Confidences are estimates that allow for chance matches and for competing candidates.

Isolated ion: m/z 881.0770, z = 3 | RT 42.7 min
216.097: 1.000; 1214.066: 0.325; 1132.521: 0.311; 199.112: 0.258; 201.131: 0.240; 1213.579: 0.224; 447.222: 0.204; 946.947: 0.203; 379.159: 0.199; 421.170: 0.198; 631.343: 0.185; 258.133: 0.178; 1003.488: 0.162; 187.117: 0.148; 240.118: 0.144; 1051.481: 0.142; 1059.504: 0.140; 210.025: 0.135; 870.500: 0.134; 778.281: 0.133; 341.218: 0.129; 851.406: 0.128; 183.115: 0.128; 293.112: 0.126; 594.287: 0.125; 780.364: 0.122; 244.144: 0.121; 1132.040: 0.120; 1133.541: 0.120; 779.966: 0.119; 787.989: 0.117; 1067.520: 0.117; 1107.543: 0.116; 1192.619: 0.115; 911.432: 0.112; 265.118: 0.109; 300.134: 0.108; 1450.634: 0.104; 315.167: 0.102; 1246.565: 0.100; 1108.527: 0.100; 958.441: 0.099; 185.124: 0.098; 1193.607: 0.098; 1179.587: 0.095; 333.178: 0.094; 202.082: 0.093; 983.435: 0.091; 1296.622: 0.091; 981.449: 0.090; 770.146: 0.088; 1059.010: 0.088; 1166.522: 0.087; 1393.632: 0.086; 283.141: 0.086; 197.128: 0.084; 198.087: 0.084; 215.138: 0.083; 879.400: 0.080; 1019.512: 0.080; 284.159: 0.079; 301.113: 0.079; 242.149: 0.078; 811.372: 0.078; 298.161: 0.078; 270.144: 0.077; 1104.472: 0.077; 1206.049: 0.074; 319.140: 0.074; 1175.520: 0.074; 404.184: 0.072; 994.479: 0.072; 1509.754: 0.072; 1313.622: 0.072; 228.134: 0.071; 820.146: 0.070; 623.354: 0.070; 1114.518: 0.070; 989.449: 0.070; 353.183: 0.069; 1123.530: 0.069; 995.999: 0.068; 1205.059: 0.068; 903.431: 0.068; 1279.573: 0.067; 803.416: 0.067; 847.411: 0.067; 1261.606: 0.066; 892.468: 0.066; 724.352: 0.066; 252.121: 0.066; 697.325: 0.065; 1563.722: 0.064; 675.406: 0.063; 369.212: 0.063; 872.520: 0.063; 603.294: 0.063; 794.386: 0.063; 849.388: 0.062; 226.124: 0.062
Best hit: SQYEQLAEQNRKDAEAWFNE(cam)K
Probability correct: 70%
Measured neutral mass: 2640.209 Da
Identified fragments: y2 = 333.18 | y3 = 447.22 | y4 = 594.29 | y5 = 780.36 | y6 = 851.41 | y8 = 1051.48 | y9 = 1166.52 | y14^2+ = 911.43 | y15^2+ = 946.95 | y16^2+ = 1003.49 | y17^2+ = 1067.52 | y18^2+ = 1132.04 | y19^2+ = 1213.58 | b2 = 216.10 | b3 = 379.16 | y2-H2O = 315.17 | y16-H2O^2+ = 994.48 | y17-NH3^2+ = 1059.01 | y18-NH3^2+ = 1123.53 | y19-NH3^2+ = 1205.06 | b2-H2O = 198.09 | int. QYE = 421.17 | y17-NH3^2+ isotope = 1059.50

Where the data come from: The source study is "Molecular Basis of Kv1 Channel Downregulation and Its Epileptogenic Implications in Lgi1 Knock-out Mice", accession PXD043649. Sample source (organism): Mus musculus. Cleavage enzyme: trypsin. For these measurements the instrument was Q Exactive.